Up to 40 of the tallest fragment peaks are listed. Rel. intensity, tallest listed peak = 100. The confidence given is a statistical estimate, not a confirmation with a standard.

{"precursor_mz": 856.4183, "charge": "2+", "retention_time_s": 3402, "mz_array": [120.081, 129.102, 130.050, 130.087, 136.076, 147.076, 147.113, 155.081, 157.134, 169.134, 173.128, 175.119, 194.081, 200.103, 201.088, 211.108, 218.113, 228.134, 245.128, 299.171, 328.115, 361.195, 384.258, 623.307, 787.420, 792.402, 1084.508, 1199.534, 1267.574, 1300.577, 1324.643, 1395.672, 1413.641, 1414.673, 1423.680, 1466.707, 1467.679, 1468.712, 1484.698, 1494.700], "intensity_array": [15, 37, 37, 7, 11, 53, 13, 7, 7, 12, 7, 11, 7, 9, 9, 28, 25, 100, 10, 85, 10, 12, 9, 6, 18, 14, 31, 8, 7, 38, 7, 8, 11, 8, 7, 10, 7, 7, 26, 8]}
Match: VQAITDYEREFAAAQ (prob. 0.99)
Modified residues: none
Elemental formula: C75H114N20O26
Calculated monoisotopic mass: 1710.8213 Da
Mass error: +0.4 ppm
Precursor neutral mass: 1710.822 Da
Matched peaks:
120.081 → F immonium
130.050 → y1-NH3
136.076 → Y immonium
147.076 → y1
200.103 → y2-H2O
201.088 → y2-NH3
211.108 → b2-NH3
218.113 → y2
228.134 → b2
299.171 → b3
792.402 → y7
1084.508 → y9
1199.534 → y10
1300.577 → y11
1423.680 → b12
1467.679 → y13-NH3
1484.698 → y13

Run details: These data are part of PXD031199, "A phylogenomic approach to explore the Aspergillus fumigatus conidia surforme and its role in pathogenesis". Sample details: material: conidial surface peptides (trypsin shaving); medium: potato dextrose agar. Enzyme used for proteolysis: trypsin. Recorded on Q Exactive HF.